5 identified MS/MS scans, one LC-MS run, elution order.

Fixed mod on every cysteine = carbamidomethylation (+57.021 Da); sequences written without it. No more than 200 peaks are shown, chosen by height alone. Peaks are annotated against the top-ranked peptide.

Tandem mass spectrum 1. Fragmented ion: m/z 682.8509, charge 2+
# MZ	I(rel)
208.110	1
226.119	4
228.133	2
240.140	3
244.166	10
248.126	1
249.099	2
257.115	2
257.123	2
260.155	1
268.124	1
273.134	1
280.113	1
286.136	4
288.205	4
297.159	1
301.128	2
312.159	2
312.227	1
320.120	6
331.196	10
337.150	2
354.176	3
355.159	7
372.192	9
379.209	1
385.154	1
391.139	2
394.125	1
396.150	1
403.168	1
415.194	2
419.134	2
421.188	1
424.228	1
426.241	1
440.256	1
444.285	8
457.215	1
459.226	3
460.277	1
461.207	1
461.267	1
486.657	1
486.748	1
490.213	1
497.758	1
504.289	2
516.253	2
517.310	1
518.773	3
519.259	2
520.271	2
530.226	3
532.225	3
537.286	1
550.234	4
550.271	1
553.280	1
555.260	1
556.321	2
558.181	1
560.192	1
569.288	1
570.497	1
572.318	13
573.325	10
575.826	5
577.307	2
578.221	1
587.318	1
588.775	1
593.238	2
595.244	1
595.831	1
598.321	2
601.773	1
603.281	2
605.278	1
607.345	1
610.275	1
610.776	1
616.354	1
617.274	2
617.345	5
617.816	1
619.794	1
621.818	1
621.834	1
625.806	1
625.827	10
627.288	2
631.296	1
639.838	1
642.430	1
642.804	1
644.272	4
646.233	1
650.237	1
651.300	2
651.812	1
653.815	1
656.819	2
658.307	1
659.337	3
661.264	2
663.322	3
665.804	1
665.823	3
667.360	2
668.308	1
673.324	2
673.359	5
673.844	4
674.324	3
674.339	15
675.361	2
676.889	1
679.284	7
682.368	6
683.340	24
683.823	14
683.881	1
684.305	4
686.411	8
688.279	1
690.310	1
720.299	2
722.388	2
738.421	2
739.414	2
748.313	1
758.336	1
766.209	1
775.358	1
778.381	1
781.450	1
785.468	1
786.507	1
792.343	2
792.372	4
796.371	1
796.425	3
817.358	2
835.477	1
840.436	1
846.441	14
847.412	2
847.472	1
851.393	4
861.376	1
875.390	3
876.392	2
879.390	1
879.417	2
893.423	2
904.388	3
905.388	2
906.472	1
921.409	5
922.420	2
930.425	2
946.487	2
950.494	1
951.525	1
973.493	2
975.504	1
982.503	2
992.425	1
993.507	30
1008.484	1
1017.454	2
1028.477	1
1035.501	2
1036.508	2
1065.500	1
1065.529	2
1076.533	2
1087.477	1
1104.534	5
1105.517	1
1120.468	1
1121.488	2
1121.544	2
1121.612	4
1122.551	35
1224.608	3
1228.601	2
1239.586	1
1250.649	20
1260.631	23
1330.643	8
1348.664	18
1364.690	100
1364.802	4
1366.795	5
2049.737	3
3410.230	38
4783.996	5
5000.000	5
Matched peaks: y2 +PK 244.17; y3 +S 331.20; y4 +L 444.29; y6 +IE 686.41; y7 +C 846.44; y8 +F 993.51; y9 +E 1122.55; y10 +K 1250.65; y10++ 625.83; b3 +NKE 372.19; b4 +F 519.26; b5 +C 679.28; b6 +I 792.37; b7 +E 921.41; b7++ 461.21; b9 +LS 1121.54; y8-H2O 975.50; y9-H2O 1104.53; y9-NH3 1105.52; b2-NH3 226.12; b3-H2O 354.18; b3-NH3 355.16; b6-NH3 775.36; b7-NH3 904.39; b8-NH3 1017.45; a7 893.42; p-H2O++ 673.84; p-NH3++ 674.34; p 1364.69; int. CIE-H2O 385.15; int. CIE 403.17; int. FCI 421.19; int. CIEL 516.25; int. EFCI 550.23; b7-NH3 iso1 905.39; b7 iso1 922.42
Call: NKEFCIELSPK, very high, 99%
PTMs: only the fixed ones

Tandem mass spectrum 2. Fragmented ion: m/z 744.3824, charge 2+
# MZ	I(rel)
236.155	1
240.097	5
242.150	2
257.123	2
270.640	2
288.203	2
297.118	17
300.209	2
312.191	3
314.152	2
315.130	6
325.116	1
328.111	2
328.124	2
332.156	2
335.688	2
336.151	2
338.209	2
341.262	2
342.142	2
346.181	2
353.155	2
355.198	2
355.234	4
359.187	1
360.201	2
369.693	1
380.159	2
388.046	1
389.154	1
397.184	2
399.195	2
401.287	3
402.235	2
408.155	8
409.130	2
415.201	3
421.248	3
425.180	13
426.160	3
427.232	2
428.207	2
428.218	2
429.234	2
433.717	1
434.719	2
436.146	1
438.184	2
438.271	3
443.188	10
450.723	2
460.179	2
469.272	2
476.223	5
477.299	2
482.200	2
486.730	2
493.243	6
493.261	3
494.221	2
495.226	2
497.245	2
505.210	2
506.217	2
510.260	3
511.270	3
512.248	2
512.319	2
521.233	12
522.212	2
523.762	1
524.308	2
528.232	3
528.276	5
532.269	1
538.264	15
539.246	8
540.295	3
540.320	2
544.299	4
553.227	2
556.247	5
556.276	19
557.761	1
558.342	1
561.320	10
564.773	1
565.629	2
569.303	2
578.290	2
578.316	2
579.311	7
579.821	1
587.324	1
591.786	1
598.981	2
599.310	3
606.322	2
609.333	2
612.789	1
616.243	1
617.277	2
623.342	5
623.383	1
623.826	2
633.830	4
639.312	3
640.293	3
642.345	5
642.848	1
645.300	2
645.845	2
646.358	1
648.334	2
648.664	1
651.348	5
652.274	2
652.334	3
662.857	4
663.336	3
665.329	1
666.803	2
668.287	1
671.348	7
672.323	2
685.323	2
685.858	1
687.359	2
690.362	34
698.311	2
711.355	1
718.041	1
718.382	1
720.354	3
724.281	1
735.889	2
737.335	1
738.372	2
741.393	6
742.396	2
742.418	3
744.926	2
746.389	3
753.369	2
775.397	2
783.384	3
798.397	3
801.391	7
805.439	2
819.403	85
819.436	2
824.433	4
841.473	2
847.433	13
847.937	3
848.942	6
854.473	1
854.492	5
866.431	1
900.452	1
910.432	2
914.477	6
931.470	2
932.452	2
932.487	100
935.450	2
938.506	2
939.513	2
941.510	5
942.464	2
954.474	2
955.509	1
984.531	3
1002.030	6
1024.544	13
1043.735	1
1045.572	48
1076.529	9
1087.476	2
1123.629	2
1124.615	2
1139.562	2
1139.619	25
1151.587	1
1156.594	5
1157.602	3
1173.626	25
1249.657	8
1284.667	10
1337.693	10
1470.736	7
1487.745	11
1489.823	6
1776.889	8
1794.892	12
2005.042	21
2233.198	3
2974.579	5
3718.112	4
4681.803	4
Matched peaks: y2 +LR 288.20; y3 +L 401.29; y4 +C 561.32; y5 +E 690.36; y6 +E 819.40; y7 +I 932.49; y8 +L 1045.57; y9 +Q 1173.63; y9++ 587.32; y10++ +Q 651.35; b3 +EGQ 315.13; b4 +Q 443.19; b5 +L 556.28; b7 +IE 798.40; b9 +EC 1087.48; y6-H2O 801.39; y7-H2O 914.48; y9-NH3 1156.59; y9-H2O++ 578.32; y10-NH3 1284.67; y10-H2O++ 642.35; y11-NH3++ 671.35; b3-H2O 297.12; b4-H2O 425.18; b4-NH3 426.16; b5-H2O 538.26; b5-NH3 539.25; b6-NH3 652.33; a5 528.28; p 1487.75; int. QL 242.15; int. QQ 257.12; int. QLI 355.23; int. GQQL 427.23; y10-H2O++ iso1 642.85; y9-NH3 iso1 1157.60
Call: EGQQLIEECLLR, very high, 99%
PTMs: only the fixed ones

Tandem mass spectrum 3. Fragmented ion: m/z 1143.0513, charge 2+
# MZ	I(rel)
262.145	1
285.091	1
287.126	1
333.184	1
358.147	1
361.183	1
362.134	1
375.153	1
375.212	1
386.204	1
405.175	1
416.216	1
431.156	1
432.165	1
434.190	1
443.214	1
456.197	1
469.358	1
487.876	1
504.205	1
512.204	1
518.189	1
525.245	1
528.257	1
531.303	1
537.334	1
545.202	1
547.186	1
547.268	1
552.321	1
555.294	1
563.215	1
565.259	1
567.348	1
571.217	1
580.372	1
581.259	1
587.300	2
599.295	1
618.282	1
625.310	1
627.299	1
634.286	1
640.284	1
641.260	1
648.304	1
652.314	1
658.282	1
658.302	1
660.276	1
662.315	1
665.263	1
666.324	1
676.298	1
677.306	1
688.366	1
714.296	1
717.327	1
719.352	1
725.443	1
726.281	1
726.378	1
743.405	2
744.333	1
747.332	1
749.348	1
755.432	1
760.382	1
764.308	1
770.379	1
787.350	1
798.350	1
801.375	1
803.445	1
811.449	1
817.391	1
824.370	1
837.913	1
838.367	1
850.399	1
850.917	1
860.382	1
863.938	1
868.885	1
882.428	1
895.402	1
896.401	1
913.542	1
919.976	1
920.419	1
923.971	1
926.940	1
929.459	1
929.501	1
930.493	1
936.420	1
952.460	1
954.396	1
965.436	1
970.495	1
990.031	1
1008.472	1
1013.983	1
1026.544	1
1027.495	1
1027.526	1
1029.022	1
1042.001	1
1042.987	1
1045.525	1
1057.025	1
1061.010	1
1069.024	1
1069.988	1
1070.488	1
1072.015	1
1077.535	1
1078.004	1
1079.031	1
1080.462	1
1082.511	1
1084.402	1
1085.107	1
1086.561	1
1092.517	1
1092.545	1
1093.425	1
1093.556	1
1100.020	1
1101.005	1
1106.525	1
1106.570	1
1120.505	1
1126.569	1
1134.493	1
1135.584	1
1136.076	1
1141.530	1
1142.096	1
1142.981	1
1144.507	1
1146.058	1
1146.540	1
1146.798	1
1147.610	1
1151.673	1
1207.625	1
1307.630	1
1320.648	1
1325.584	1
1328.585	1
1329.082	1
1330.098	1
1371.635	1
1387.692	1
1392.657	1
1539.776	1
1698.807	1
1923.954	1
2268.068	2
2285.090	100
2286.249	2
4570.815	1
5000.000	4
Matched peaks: y5 587.30; y6 +R 743.41; y8 +YW 1092.55; y10 +DL 1320.65; y16 1923.95; y18++ +TE 1077.54; b3 +MTE 362.13; b5 +SN 563.22; b6 +L 676.30; b7 +A 747.33; b9 +FA 965.44; b10 +D 1080.46; b14 1698.81; b18++ 1069.99; y6-NH3 726.38; y10-NH3++ 652.31; y18-NH3++ 1069.02; b4-H2O 431.16; b5-H2O 545.20; b6-H2O 658.28; a6 648.30; p 2285.09; b18++ iso1 1070.49
Call: MTESNLAFADLYWRPEVDK, high, 90%
PTMs: none

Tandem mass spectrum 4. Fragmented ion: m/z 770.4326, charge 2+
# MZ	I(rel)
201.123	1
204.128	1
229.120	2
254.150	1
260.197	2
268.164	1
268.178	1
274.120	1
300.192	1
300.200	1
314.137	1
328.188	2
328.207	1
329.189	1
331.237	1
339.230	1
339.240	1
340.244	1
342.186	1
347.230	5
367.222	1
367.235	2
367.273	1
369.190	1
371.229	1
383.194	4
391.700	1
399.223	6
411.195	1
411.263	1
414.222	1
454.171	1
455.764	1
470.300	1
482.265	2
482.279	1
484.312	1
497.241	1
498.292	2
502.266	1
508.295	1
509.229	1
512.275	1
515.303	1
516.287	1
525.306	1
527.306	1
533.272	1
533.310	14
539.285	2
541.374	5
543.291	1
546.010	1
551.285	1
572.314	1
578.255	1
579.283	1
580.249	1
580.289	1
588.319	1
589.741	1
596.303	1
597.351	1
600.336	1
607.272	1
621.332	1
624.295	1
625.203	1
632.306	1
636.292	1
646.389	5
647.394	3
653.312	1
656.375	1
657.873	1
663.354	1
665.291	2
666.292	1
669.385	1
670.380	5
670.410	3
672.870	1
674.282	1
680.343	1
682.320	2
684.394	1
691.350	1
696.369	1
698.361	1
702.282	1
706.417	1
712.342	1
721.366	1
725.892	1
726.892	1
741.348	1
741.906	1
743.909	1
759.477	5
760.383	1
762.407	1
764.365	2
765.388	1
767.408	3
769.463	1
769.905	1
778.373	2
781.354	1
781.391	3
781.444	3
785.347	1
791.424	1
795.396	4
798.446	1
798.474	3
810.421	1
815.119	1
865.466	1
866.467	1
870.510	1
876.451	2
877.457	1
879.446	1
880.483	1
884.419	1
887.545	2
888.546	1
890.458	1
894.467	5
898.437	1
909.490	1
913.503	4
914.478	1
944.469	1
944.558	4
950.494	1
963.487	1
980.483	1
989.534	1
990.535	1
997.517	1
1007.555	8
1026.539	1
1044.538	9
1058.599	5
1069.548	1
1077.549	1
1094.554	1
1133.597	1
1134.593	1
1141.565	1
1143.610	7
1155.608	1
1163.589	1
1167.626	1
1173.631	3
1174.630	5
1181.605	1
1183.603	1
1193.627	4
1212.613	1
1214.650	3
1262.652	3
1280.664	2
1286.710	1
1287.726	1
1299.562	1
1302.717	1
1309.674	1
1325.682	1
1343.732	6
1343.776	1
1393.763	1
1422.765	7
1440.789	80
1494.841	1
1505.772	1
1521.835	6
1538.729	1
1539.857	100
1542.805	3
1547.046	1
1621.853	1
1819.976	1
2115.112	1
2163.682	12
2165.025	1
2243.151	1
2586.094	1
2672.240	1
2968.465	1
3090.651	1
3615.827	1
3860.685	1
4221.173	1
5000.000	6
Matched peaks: y2 +IK 260.20; y3 +S 347.23; y4 +W 533.31; y5 +I 646.39; y6 +L 759.48; y7 +Q 887.55; y8 +G 944.56; y9 +N 1058.60; y10 +D 1173.63; y11 +L 1286.71; y12 +G 1343.73; y13 +P 1440.79; b3 +VPG 254.15; b4 +L 367.24; b5 +D 482.27; b6 +N 596.30; b8 +GQ 781.39; b9 +L 894.47; b10 +I 1007.56; b11 +W 1193.63; b12 +S 1280.66; b13 +I 1393.76; y4-H2O 515.30; y4-NH3 516.29; y7-NH3 870.51; y10-H2O 1155.61; y13-H2O 1422.77; b6-NH3 579.28; b8-NH3 764.37; b9-H2O 876.45; b10-H2O 989.53; b12-H2O 1262.65; a4 339.24; p 1539.86; int. SI 201.12; int. LD 229.12; int. PGL 268.16; int. WS 274.12; int. PGLD 383.19; y5 iso1 647.39; b9-H2O iso1 877.46; y7 iso1 888.55; b10-H2O iso1 990.54
Call: VPGLDNGQLIWSIK, very high, 99%
PTMs: none

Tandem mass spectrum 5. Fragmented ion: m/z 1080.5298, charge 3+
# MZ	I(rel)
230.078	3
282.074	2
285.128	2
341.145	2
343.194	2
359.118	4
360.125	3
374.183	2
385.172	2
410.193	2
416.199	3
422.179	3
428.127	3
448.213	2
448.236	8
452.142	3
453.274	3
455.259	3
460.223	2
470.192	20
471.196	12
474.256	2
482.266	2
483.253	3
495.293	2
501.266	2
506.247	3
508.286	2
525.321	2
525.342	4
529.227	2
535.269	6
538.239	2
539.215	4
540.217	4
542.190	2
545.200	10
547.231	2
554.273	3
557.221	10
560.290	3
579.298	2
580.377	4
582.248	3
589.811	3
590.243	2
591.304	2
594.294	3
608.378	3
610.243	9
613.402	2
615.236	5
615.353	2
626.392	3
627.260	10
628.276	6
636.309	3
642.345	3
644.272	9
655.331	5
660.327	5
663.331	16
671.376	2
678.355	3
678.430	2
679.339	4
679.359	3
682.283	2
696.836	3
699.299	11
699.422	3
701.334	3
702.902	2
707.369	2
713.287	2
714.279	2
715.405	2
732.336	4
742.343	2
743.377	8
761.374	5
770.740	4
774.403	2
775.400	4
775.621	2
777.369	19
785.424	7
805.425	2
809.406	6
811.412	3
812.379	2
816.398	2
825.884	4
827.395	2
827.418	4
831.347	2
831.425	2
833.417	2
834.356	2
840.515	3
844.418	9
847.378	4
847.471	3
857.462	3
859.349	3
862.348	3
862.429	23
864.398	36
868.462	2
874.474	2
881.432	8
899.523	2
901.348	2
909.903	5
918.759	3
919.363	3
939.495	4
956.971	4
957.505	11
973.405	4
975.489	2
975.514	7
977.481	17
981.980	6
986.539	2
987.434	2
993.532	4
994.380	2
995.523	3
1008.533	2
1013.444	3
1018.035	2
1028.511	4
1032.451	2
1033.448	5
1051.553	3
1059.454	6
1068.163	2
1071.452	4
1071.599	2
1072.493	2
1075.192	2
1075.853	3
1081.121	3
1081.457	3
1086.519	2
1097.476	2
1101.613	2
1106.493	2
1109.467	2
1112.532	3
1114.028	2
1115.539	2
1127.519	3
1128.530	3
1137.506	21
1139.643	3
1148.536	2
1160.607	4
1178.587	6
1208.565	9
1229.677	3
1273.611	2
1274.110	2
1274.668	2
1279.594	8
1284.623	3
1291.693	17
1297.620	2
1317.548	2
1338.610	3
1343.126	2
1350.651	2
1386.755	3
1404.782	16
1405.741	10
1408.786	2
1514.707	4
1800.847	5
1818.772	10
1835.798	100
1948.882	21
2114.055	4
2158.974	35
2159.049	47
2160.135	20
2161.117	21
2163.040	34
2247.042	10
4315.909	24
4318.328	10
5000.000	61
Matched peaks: y3 +CLR 448.24; y4 +S 535.27; y6 +GA 663.33; y7 +N 777.37; y8 +S 864.40; y9 +L 977.48; y10 +C 1137.51; y11 +A 1208.57; y12 +A 1279.59; y17 1835.80; y18 +I 1948.88; y21 +GQL 2247.04; b7 678.36; b10 +TTI 993.53; b12 +GQ 1178.59; b13 +L 1291.69; b14 +I 1404.78; y8-NH3 847.38; y17-NH3 1818.77; y17-NH3++ 909.90; y20-H2O++ 1086.52; y21-NH3++ 1115.54; b7-H2O 660.33; b8-H2O 761.37; b9-H2O 862.43; b10-H2O 975.51; b12-H2O 1160.61; b13-NH3 1274.67; b14-H2O 1386.76; int. PEN 341.15; int. AACL 416.20; int. LIPE 453.27; int. PENE 470.19; int. PENES 557.22; int. PENE iso1 471.20
Call: ISFSAATTTIGQLIPENESAACLSNGASCLR, high, 90%
PTMs: only the fixed ones

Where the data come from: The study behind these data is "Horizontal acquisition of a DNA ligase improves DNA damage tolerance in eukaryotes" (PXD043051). The sample material stems from Adineta vaga. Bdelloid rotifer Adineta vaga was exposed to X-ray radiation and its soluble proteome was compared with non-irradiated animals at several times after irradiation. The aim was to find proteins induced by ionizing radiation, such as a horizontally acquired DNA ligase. Sample conditions: material: whole animal soluble protein extract. Digestion enzyme: trypsin. Spectrometer: timsTOF Pro.